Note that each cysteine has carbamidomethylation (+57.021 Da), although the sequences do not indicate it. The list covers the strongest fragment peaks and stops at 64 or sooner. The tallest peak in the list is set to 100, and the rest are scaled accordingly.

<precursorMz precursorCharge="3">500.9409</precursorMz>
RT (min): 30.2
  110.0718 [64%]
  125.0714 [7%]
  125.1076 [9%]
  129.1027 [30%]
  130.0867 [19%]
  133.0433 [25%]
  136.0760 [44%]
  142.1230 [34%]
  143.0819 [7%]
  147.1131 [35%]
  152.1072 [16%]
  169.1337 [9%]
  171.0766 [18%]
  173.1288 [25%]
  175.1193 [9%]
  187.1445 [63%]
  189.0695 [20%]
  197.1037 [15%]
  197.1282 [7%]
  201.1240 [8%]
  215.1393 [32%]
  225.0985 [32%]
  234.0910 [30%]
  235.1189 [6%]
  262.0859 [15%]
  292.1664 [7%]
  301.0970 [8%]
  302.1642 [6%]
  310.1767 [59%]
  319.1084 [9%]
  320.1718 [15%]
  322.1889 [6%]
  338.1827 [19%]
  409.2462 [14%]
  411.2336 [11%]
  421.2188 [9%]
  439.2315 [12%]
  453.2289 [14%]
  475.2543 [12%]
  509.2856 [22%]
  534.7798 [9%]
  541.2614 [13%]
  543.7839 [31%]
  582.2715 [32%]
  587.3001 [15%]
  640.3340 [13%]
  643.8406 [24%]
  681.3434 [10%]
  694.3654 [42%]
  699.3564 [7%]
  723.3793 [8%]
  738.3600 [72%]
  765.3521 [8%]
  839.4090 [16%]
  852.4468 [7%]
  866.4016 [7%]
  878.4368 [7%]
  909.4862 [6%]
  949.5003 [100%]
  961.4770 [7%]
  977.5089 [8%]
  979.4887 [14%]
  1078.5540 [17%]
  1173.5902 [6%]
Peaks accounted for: 147.1131 [y1], 310.1767 [y2], 409.2462 [y3], 852.4468 [y7], 949.5003 [y8], 475.2543 [y8++], 543.7839 [y9++], 1173.5902 [y10], 587.3001 [y10++], 643.8406 [y11++], 694.3654 [y12++], 215.1393 [b2], 878.4368 [b8], 979.4887 [b9], 129.1027 [y1-H2O], 130.0867 [y1-NH3], 292.1664 [y2-H2O], 534.7798 [y9-H2O++], 197.1282 [b2-H2O], 961.4770 [b9-H2O], 187.1445 [a2], 173.1288 [internal LS-CO], 197.1037 [internal SH-CO], 201.1240 [internal LS], 225.0985 [internal SH], 235.1189 [internal HP], 320.1718 [internal LSH-H2O], 338.1827 [internal LSH], 439.2315 [internal TLSH], 541.2614 [internal PDNTL], 640.3340 [internal PDNTLV], 110.0718 [imm H], 136.0760 [imm Y]
Candidates, best first:
#1 LTLSHPDNTLVYK, probability 0.99
Modifications: none
Chemical formula: C68H109N17O21
Calculated monoisotopic mass: 1499.7984 Da
Matched intensity: 63%
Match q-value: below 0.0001
Protein: Heat shock protein HslJ (hslJ, A0A6L9JQ13)
Residues: 123-135
Stretches of unproven order: D7-N8

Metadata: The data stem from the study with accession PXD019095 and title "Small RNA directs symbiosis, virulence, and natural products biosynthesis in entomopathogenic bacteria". Taxon: Photorhabdus laumondii. Protein digestion was performed with trypsin. The instrument used was Q Exactive.